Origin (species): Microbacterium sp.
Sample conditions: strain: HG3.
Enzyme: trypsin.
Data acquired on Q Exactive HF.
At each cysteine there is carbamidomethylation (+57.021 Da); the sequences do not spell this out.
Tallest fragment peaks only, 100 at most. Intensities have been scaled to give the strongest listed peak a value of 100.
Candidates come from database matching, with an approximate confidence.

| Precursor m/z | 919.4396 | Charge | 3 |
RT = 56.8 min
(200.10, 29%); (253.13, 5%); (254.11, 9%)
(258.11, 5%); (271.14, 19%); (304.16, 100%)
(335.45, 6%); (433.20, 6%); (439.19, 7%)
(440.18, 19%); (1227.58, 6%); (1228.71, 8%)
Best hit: QAAADVAEAQAREEEAVEAVREEER
Estimated confidence: about even
Assignments: 304.16 is y2; 200.10 is b2; 440.18 is b5-NH3; 271.14 is b3; 254.11 is b3-NH3; 439.19 is b5-H2O; 433.20 is y3; 258.11 is AAD internal; 253.13 is b3-H2O